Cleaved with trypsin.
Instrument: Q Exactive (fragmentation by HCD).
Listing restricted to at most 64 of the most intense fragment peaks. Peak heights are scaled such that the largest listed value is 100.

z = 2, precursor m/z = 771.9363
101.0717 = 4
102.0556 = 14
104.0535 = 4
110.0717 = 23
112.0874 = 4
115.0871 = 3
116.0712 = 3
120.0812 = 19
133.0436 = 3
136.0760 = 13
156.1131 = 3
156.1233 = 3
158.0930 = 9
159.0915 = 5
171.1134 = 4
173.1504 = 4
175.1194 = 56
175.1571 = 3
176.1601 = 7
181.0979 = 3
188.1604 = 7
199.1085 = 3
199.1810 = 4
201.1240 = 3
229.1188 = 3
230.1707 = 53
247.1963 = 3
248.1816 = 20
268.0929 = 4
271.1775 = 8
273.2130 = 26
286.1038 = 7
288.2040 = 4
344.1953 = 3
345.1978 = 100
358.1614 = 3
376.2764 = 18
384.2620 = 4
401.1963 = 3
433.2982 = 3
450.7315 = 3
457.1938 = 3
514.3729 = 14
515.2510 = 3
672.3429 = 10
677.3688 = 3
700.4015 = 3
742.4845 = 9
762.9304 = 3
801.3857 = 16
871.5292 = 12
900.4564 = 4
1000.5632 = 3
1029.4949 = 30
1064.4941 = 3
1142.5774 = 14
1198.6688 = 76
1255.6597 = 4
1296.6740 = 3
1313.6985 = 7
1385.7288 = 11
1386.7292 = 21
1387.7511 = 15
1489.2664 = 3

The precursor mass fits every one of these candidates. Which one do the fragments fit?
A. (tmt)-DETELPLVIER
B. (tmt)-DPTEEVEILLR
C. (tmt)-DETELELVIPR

(tmt)-DPTEEVEILLR (B). Matches (b and y ions) = 3 for A, 14 for B and 3 for C.

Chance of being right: 99%
Fragment assignments: 102.0556 -> imm(E), 112.0874 -> imm(R-NH3), 158.0930 -> y1-NH3, 171.1134 -> internal PT-CO, 175.1194 -> y1, 181.0979 -> internal PT-H2O, 199.1085 -> internal PT, 201.1240 -> internal EV-CO, 229.1188 -> internal EV, 230.1707 -> cleaved tag, 271.1775 -> y2-NH3, 288.2040 -> y2, 345.1978 -> b1, 358.1614 -> internal EEV, 384.2620 -> y3-NH3, 457.1938 -> internal PTEE, 514.3729 -> y4, 672.3429 -> b4, 742.4845 -> y6, 762.9304 -> precursor-H2O++, 801.3857 -> b5, 871.5292 -> y7, 900.4564 -> b6, 1000.5632 -> y8, 1029.4949 -> b7, 1142.5774 -> b8, 1198.6688 -> y10, 1255.6597 -> b9